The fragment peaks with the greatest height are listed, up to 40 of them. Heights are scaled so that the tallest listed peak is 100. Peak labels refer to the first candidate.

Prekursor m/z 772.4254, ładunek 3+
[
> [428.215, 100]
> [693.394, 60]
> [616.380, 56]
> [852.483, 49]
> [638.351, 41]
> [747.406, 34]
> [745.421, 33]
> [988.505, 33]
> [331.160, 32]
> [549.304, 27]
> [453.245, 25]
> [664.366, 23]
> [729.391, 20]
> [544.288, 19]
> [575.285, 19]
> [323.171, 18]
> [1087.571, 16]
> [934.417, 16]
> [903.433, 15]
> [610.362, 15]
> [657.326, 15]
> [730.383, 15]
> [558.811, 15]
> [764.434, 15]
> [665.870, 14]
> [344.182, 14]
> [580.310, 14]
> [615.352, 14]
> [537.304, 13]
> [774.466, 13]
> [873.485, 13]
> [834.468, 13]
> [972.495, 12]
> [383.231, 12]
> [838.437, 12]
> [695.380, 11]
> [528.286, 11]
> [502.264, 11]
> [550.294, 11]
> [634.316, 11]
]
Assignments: [(616.380, "y6"), (745.421, "y7"), (873.485, "y8"), (988.505, "y9"), (1087.571, "y10"), (544.288, "y10^2"), (634.316, "b6"), (747.406, "b7"), (729.391, "b7-H2O"), (730.383, "b7-NH3"), (383.231, "IPAT internal")]
Candidates, best first:
1. LYGVNSIPATVLVDQEGTIVAR (prob. 90%)
Molecular formula: C103H171N27O33; Share of listed intensity explained: 29%; Backbone bonds with an ion: 7 of 21; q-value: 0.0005; Observed mass: 2314.254 Da

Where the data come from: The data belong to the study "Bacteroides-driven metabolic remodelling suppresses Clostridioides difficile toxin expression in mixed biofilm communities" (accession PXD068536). Source species: Phocaeicola dorei CL02T00C15. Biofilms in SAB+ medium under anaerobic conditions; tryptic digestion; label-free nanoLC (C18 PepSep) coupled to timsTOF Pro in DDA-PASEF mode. Experimental condition: strain: CL02T00C15; medium: SAB+ broth. The peptides result from digestion with trypsin. MS instrument: timsTOF Pro.